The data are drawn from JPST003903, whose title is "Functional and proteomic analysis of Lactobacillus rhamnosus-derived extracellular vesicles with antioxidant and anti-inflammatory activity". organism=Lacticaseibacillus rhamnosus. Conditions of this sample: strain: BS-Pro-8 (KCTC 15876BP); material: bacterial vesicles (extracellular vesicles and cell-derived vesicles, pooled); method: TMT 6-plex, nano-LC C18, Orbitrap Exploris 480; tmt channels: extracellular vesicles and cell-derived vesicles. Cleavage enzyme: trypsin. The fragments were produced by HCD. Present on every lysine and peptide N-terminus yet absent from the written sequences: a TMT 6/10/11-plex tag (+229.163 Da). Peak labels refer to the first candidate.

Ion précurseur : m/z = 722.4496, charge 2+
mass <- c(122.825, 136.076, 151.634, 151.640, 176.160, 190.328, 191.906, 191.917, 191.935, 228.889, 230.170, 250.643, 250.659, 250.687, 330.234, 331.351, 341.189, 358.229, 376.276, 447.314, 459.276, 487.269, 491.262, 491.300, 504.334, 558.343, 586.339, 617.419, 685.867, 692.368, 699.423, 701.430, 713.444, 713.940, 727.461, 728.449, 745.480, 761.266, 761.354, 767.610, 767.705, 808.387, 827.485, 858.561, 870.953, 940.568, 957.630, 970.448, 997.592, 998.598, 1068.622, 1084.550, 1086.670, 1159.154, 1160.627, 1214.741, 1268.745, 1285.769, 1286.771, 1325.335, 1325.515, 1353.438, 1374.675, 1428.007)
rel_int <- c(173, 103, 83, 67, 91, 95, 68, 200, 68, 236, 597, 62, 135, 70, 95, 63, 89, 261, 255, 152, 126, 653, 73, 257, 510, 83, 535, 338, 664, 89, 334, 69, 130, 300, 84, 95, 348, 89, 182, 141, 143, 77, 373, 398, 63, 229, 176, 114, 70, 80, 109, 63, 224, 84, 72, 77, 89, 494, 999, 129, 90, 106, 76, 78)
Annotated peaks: {"y1": 376.276, "y2": 447.314, "y3": 504.334, "y4": 617.419, "y5": 745.480, "y6": 858.561, "y7": 957.630, "y8": 1086.670, "b1": 358.229, "b2": 487.269, "b3": 586.339, "b4": 699.423, "b5": 827.485, "b6": 940.568, "b7": 997.592, "b8": 1068.622, "y5-NH3": 728.449, "a1": 330.234, "a2": 459.276, "a3": 558.343, "precursor-H2O 2+": 713.444, "precursor-NH3 2+": 713.940, "tag ion": 230.170, "b7 iso1": 998.598}
Best hit: QEVIQLGAK, probability 99%
Modifications: only the fixed ones; Formula: C59[13C]8H116N14[15N]2O18; Calculated mass: 1442.8863 Da; Bonds covered: 8 of 8; Organism: Lacticaseibacillus rhamnosus; Neutral mass: 1442.885 Da